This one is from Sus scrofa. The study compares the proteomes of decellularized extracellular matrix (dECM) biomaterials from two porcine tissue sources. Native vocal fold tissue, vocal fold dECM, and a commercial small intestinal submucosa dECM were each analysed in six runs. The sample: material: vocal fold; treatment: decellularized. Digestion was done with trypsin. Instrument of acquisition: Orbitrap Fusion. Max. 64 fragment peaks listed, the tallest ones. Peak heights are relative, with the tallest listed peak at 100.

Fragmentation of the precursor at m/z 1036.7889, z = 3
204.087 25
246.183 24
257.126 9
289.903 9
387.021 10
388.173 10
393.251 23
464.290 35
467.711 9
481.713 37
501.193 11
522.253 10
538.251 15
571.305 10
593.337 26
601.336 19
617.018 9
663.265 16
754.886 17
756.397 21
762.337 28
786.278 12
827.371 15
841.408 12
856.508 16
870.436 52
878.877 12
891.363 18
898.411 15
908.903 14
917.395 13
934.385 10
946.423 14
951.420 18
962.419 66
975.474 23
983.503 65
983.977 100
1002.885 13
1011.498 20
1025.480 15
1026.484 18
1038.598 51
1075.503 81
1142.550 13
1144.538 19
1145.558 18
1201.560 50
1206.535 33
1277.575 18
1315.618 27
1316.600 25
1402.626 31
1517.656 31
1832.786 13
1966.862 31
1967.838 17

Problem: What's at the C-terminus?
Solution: That is lysine (K).

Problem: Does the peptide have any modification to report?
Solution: Yes, the peptide is modified: oxidation on M1 and carboxymethylation on C19.

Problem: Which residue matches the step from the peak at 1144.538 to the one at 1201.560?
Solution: The two peaks differ by 57.022; this matches glycine (G), residue mass 57.021.

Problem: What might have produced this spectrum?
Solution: M[+15.9949]KEEEVEALMAGQEDSNGC[+58.0055]INYEAFVK [99%]

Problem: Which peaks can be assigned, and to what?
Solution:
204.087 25 n/a
246.183 24 y2
257.126 9 int(AGQ)
289.903 9 n/a
387.021 10 n/a
388.173 10 n/a
393.251 23 y3
464.290 35 y4
467.711 9 n/a
481.713 37 b8^2
501.193 11 n/a
522.253 10 n/a
538.251 15 b9^2
571.305 10 n/a
593.337 26 y5
601.336 19 n/a
617.018 9 n/a
663.265 16 b5
754.886 17 n/a
756.397 21 y6
762.337 28 b6
786.278 12 n/a
827.371 15 n/a
841.408 12 n/a
856.508 16 n/a
870.436 52 y7
878.877 12 y15-18^2
891.363 18 b7
898.411 15 n/a
908.903 14 n/a
917.395 13 n/a
934.385 10 n/a
946.423 14 n/a
951.420 18 n/a
962.419 66 b8
975.474 23 n/a
983.503 65 n/a
983.977 100 n/a
1002.885 13 n/a
1011.498 20 b9-64
1025.480 15 n/a
1026.484 18 n/a
1038.598 51 n/a
1075.503 81 b9
1142.550 13 b10-64
1144.538 19 y9
1145.558 18 n/a
1201.560 50 y10
1206.535 33 b10
1277.575 18 b11
1315.618 27 y11
1316.600 25 b12-18
1402.626 31 y12
1517.656 31 y13
1832.786 13 n/a
1966.862 31 n/a
1967.838 17 n/a

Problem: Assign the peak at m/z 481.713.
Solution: That's b8^2 at m/z 481.713, in other words the first 8 residues (MKEEEVEA), charge 2+.

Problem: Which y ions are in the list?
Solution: y2, y3, y4, y5, y6, y7, y9, y10, y11, y12 and y13.

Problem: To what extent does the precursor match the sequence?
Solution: The m/z should be 1036.7876 in theory, so the error is +1.3 ppm.